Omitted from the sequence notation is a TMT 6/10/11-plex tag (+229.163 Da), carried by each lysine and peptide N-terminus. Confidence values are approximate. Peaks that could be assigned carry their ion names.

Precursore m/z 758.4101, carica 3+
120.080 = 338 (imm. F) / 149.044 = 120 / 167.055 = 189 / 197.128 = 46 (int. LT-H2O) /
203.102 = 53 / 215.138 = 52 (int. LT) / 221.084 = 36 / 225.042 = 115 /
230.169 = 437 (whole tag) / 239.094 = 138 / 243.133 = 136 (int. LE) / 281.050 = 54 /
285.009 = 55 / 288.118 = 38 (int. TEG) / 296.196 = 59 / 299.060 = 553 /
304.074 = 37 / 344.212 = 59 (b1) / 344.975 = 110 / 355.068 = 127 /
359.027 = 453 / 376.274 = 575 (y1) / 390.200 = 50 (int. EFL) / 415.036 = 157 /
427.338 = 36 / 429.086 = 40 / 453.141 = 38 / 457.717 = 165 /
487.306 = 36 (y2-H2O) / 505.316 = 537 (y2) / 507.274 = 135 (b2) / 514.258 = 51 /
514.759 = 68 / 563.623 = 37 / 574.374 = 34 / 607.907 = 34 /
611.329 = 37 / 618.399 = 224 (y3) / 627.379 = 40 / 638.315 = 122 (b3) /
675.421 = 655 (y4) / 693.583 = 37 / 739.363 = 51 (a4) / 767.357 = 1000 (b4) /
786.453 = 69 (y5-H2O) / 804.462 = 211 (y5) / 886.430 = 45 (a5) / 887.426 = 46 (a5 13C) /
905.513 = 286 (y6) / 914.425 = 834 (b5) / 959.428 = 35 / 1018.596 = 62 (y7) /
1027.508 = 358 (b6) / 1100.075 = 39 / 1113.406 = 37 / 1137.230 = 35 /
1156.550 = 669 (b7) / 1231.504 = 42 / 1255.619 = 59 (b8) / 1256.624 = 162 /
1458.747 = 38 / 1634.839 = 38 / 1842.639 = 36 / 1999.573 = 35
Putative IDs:
#1 NYMEFLEVLTEGLEK: 99%
Monoisotopic mass: 2272.2067 Da | Explained intensity: 68% | Bonds covered: 14 of 14 | Protein match: Kazachoc, isoform G (kcc, A0A0B4LGD3) | Residues: 1047-1061 | Precursor neutral mass: 2272.208 Da

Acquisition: The sample was sourced from Drosophila melanogaster. Recorded for this sample: run type: fraction series; strain: w1118; material: thorax (skeletal muscle), male; mixed conditions: age 1 week and 8 weeks; fraction: 4. The proteins had been digested by trypsin. Which instrument and fragmentation? Orbitrap Fusion and HCD.